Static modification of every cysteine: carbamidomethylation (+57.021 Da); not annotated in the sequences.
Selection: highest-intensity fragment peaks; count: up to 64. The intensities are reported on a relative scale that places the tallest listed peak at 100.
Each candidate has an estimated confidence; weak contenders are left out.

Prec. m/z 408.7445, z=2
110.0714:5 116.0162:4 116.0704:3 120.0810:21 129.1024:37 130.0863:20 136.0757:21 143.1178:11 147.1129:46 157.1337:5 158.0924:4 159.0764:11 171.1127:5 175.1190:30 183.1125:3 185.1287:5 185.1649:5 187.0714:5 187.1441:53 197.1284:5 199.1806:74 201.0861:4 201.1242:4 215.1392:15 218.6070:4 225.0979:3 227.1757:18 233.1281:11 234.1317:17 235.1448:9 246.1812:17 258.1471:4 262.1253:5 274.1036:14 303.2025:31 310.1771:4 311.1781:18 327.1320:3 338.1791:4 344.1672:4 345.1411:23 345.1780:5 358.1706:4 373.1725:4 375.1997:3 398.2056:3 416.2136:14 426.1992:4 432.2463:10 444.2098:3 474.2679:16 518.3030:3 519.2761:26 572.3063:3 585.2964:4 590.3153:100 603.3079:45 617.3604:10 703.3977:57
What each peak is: 147.1129 [y1 +K] | 246.1812 [y2 +V] | 303.2025 [y3 +G] | 432.2463 [y4 +E] | 519.2761 [y5 +S] | 590.3153 [y6 +A] | 703.3977 [y7 +L] | 227.1757 [b2 +IL] | 129.1024 [y1-H2O] | 130.0863 [y1-NH3] | 572.3063 [y6-H2O] | 199.1806 [a2] | 157.1337 [int LA-CO] | 159.0764 [int AS] | 185.1287 [int LA] | 187.0714 [int EG] | 274.1036 [int SEG] | 345.1411 [int ASEG] | 373.1725 [int SEGV]
Proposed peptides:
1. ILASEGVK (0.99)
Formula: C36H65N9O12
Calculated mass: 815.4753 Da
Precursor error: -1.0 ppm
Backbone bonds with an ion: 7 of 7
Residues the ladder does not order: none

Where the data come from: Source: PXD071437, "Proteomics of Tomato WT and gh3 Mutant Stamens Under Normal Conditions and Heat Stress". The sample was sourced from Solanum lycopersicum. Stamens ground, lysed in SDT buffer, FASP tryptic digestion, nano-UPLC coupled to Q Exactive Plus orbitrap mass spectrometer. The sample: strain: Micro-Tom; material: stamens from 10 mm floral buds. The protease here was trypsin.